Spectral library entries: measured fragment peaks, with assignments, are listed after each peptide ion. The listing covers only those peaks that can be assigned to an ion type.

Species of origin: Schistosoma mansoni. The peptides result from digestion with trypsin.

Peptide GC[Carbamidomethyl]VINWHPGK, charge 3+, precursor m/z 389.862
84.081 <22> "imm K-NH3"
86.097 <100> "imm L/I"
110.071 <20> "imm H"
129.102 <49> "y1-H2O"
130.086 <5> "y1-NH3"
147.112 <8> "y1"
185.165 <34> "internal VI-CO"
190.065 <6> "a2"
204.134 <6> "y2"
213.160 <5> "internal VI"
218.059 <13> "b2"
235.119 <4> "internal HP"
301.187 <28> "y3"
324.146 <4> "internal WH"
420.236 <5> "y4-H2O"
438.189 <17> "internal NWH"
438.247 <6> "y4"
624.324 <4> "y5"
738.367 <23> "y6"
Estimated confidence: secure, 99%

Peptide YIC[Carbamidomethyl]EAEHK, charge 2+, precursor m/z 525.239
84.045 <16> "imm E-H2O"
84.081 <31> "imm K-NH3"
86.097 <67> "imm L/I"
110.072 <39> "imm H"
129.102 <30> "y1-H2O"
130.086 <8> "y1-NH3"
133.043 <4> "imm C(cam)"
136.076 <100> "imm Y"
147.113 <13> "y1"
249.098 <4> "internal EH-H2O"
249.159 <76> "a2"
266.162 <10> "y2-H2O"
267.109 <4> "internal EH"
277.155 <7> "b2"
284.171 <19> "y2"
361.117 <5> "internal C[Carbamidomethyl]EA"
484.251 <12> "y4"
773.323 <74> "y6"
Estimated confidence: secure, 98%